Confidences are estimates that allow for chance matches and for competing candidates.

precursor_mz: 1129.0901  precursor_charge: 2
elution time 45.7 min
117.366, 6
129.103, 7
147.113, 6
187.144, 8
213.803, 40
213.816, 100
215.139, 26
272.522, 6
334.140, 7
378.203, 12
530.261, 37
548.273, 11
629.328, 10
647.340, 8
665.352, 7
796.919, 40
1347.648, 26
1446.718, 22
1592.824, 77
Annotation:
ion	m/z
y1	147.11
y14	1592.82
y14++	796.92
b2	215.14
b3	378.20
b6	665.35
y1-H2O	129.10
b5-H2O	548.27
b6-H2O	647.34
a2	187.14
Rank 1: TLYSTVPEDAEHKAENLLVK [tentative, 60%]; or other [tentative, 40%]
Measured neutral mass: 2256.166 Da

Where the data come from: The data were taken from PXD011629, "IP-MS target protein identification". Sample conditions: material: SDS-PAGE gel band of immunoprecipitate; treatment: immunoprecipitation with monoclonal antibody; extract: antibody pull-down, in-gel digest. Proteins were proteolysed with trypsin. Fragmentation technique: HCD.